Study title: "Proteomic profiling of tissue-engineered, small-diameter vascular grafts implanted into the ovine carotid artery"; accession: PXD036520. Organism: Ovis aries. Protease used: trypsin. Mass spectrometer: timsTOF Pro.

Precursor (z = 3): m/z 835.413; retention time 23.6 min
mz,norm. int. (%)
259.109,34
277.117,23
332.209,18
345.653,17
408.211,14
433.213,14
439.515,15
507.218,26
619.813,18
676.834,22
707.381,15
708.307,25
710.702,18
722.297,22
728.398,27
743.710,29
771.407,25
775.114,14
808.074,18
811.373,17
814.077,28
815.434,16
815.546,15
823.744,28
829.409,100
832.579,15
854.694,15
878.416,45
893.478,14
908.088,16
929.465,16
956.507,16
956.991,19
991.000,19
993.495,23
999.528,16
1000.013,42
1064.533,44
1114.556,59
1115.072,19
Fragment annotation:
  259.109 b2-H2O
  277.117 b2
  345.653 y6-H2O++
  433.213 y4
  507.218 b4
  708.307 y6
  722.297 b6
  771.407 y14++
  814.077 prec-CH4SO+++
  829.409 prec-H2O+++
  878.416 y8
  991.000 y18-NH3++
  999.528 y18++
  1114.556 y20++
ID: EFTESQLQEGKHVIGLQM(+15.99)GSNR
Conf.: 90%
Modified residues: oxidation on M18
Formula: C105H170N32O37S
Intensity explained: 46%
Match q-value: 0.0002
Measured neutral mass: 2503.217 Da